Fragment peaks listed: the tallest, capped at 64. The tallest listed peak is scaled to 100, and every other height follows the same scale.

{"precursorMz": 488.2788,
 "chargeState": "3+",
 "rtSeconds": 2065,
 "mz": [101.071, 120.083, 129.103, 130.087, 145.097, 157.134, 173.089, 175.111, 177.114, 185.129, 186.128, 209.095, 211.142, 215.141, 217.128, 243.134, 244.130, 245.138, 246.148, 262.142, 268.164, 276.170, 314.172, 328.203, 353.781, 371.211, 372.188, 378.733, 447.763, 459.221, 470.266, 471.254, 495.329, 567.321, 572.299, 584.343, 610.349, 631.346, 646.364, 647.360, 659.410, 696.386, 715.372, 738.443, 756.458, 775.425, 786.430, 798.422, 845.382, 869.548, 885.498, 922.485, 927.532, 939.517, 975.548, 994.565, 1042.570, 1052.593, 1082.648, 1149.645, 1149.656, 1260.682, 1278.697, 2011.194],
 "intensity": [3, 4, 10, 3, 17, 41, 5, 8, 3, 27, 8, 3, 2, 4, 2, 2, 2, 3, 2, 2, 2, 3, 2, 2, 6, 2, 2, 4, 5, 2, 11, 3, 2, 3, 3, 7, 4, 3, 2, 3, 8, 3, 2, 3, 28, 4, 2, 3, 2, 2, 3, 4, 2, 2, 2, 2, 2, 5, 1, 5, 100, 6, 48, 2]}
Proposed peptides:
1) ALEPIFQIYGRR, probability 0.90
Modifications: none
Elemental formula: C68H107N19O17
Monoisotopic mass: 1461.8092 Da
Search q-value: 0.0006
Protein match: 4-hydroxy-4-methyl-2-oxoglutarate aldolase (E5676_scaffold84664G00850, A0A5D3E4B6)
Taxon: Cucumis melo
Precursor neutral mass: 1461.815 Da
Order not fixed by the main ion series: A1-L2, F6-R12
Peaks accounted for: imm(Q) at 101.071, imm(F) at 120.083, a2 at 157.134, b2 at 185.129, LE-28 internal at 215.141, LE internal at 243.134, b3 at 314.172, y3-17 at 371.211, y7(2+) at 470.266, y10-17(2+) at 631.346, y5-17 at 647.360, y6-17 at 775.425, y7-17 at 922.485, y7 at 939.517, y8 at 1052.593, y9 at 1149.656, y10-18 at 1260.682, y10 at 1278.697

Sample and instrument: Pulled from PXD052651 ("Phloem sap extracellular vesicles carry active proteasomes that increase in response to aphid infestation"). Derived from Cucumis melo var. momordica. Conditions of this sample: material: phloem sap extracellular vesicles. Digestion protease: trypsin. Data were collected on TripleTOF 5600.